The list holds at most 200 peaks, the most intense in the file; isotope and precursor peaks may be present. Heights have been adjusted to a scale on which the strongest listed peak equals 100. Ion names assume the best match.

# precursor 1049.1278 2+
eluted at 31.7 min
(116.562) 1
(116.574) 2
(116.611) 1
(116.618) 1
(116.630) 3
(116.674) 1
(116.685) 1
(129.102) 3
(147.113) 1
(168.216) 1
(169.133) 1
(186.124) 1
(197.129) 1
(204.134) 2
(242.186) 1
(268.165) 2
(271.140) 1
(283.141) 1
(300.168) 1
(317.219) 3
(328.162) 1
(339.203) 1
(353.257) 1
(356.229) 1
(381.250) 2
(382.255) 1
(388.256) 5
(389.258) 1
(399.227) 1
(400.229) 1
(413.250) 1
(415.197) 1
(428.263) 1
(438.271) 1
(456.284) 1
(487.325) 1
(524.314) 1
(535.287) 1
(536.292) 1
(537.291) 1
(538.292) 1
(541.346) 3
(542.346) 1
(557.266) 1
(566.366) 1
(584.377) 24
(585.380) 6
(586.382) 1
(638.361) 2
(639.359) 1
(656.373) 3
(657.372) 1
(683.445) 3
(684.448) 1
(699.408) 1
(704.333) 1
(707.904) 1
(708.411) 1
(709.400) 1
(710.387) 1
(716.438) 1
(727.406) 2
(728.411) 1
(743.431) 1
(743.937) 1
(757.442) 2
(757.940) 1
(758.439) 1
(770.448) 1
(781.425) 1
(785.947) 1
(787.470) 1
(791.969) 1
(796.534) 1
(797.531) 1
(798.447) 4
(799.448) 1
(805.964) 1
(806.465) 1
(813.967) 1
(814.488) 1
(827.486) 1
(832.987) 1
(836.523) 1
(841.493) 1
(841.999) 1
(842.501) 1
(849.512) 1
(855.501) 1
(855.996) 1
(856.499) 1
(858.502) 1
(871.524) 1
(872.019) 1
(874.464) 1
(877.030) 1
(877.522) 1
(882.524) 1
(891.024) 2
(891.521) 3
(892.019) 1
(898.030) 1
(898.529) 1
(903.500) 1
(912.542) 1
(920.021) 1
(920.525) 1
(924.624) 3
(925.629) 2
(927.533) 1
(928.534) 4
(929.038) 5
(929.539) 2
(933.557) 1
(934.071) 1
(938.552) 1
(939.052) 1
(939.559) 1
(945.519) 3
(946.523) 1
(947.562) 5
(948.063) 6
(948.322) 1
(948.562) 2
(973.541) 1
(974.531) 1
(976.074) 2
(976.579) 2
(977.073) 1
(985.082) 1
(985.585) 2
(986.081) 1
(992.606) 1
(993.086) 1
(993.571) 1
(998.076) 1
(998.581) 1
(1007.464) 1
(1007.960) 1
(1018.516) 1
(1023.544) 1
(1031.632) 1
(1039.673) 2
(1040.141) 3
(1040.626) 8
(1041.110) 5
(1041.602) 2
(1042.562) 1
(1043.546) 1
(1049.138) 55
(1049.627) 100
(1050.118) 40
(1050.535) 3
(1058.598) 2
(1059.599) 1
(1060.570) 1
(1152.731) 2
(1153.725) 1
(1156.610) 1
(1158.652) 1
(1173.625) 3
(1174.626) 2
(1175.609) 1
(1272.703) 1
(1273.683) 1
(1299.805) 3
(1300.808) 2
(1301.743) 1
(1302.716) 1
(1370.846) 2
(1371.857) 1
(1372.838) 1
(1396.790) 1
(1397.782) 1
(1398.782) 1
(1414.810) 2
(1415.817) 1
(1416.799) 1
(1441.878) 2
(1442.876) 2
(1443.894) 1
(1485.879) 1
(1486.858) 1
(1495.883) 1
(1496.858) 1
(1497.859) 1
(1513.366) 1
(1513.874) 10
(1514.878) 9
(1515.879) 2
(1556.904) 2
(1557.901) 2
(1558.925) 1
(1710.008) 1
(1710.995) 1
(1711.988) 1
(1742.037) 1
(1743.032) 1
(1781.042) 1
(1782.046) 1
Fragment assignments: y1 +K at 147.113 | y2 +G at 204.134 | y3 +L at 317.219 | y4 +A at 388.256 | y5 +V at 487.325 | y6 +P at 584.377 | y7 +V at 683.445 | y8 +L at 796.534 | y9 +K at 924.624 | y11 +LD at 1152.731 | y12 +F at 1299.805 | y13 +A at 1370.846 | y14 +A at 1441.878 | y15 +D at 1556.904 | y17 +GK at 1742.037 | y18^2 +N at 928.534 | b2 +LK at 242.186 | b3 +N at 356.229 | b4 +G at 413.250 | b5 +K at 541.346 | b6 +D at 656.373 | b7 +A at 727.406 | b8 +A at 798.447 | b9 +F at 945.519 | b10 +L at 1058.598 | b11 +D at 1173.625 | b13 +KL at 1414.810 | b13^2 at 707.904 | b14 +V at 1513.874 | b14^2 at 757.442 | b15^2 +P at 805.964 | b16 +V at 1710.008 | b16^2 at 855.501 | b17 +A at 1781.042 | b17^2 at 891.024 | b18^2 +L at 947.562 | b19^2 +G at 976.074 | y1-H2O at 129.102 | y2-H2O at 186.124 | y15-NH3^2 at 770.448 | y18-NH3^2 at 920.021 | b3-NH3 at 339.203 | b5-NH3 at 524.314 | b6-H2O at 638.361 | b7-H2O at 709.400 | b7-NH3 at 710.387 | b8-NH3 at 781.425 | b11-NH3 at 1156.610 | b13-H2O at 1396.790 | b14-NH3 at 1496.858 | b18-H2O^2 at 938.552 | b18-NH3^2 at 939.052 | a14 at 1485.879 | int(VP-CO) at 169.133 | int(VP) at 197.129 | int(PVA) at 268.165 | int(KNG) at 300.168 | int(PVAL) at 381.250 | int(NGKD) at 415.197 | int(KNGK) at 428.263 | int(PVALG) at 438.271 | int(DKLV) at 456.284 | int(PVAL) 13C at 382.255 | y4 13C at 389.258 | b5 13C at 542.346 | y6 13C at 585.380 | y6 13C2 at 586.382 | b6-H2O 13C at 639.359 | b6 13C at 657.372 | y7 13C at 684.448 | b13^2 13C at 708.411 | b7 13C at 728.411 | b14^2 13C at 757.940 | b14^2 13C2 at 758.439 | y8 13C at 797.531 | b8 13C at 799.448 | b15^2 13C at 806.465 | b16^2 13C at 855.996 | b16^2 13C2 at 856.499 | b17^2 13C at 891.521 | b17^2 13C2 at 892.019 | y18-NH3^2 13C at 920.525 | y9 13C at 925.629 | y18^2 13C at 929.038 | y18^2 13C2 at 929.539 | b18-NH3^2 13C at 939.559 | b9 13C at 946.523 | b18^2 13C at 948.063 | b18^2 13C2 at 948.562 | b19^2 13C at 976.579 | b19^2 13C2 at 977.073 | b10 13C at 1059.599 | y11 13C at 1153.725 | b11 13C at 1174.626 | y12 13C at 1300.808 | y13 13C at 1371.857 | b13-H2O 13C at 1397.782 | b13-H2O 13C2 at 1398.782 | b13 13C at 1415.817 | y14 13C at 1442.876 | b14-NH3 13C at 1497.859 | b14 13C at 1514.878 | b14 13C2 at 1515.879 | y15 13C at 1557.901 | y17 13C at 1743.032 | b17 13C at 1782.046
Sequence: LKNGKDAAFLDKLVPVALGK
ID confidence: very strong, 99%
Mods: none
Molecular formula: C97H165N25O26
Calculated mass: 2096.2358 Da
Share of listed intensity explained: 42%
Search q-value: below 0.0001
Protein: Trypsin-like protein serine protease typically periplasmic contain C-terminal PDZ domain-like protein (Amuc_0670, B2UPX2)
Residues: 137-156
Stretches of unproven order: L1-K2

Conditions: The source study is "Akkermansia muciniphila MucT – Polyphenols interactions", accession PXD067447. The sample originates from Akkermansia muciniphila ATCC BAA-835. Experimental condition: strain: MucT (ATCC BAA-835); material: cells; medium: basal medium; treatment: vehicle control; time: 21 h. The proteins underwent trypsin digestion. Acquisition: HCD on Orbitrap Exploris 480.